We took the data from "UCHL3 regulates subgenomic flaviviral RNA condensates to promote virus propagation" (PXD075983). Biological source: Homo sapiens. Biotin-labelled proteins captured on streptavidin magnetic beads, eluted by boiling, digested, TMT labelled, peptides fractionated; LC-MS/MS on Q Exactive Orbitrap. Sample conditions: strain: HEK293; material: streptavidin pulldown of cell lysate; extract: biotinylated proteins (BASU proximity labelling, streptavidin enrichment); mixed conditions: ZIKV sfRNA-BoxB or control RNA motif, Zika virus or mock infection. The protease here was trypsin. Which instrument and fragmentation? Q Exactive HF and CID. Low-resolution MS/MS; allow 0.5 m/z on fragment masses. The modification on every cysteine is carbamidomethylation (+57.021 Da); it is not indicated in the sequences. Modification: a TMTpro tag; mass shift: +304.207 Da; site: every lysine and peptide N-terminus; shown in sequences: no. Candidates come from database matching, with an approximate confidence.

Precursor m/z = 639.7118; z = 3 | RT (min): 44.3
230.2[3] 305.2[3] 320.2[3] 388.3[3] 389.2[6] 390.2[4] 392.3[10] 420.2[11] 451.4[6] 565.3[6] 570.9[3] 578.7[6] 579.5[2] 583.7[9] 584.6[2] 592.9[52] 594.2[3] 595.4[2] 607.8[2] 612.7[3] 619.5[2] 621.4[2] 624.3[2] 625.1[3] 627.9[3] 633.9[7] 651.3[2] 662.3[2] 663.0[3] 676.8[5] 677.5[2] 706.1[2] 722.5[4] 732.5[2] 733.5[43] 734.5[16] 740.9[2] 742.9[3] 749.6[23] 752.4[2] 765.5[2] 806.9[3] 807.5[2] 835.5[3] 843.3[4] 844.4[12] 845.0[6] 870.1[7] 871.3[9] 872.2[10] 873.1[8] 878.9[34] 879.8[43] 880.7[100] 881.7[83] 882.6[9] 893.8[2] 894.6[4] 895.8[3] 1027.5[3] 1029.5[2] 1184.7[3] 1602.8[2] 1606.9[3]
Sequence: DSSGTKPANK
Match confidence: 0.99
Alternative assignments: none close
Monoisotopic mass: 1916.1149 Da; Matched intensity: 31%; Cleavages seen: 8 of 9; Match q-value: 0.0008; From protein: Host cell factor 1 (HCFC1, P51610); Residues: 2006-2015; Species: Homo sapiens; Neutral mass: 1916.114 Da; Order taken from the database: P7-A8
Annotation: a1 at 392.3 | b1 at 420.2 | y1 at 451.4 | y2 at 565.3 | y5 2+ at 583.7 | b6 2+ at 592.9 | b3 at 594.2 | b4 at 651.3 | y7 2+ at 662.3 | b8 2+ at 676.8 | y8 2+ at 706.1 | y4 at 733.5 | y4 13C at 734.5 | y9 2+ at 749.6 | b5 at 752.4 | b6 at 1184.7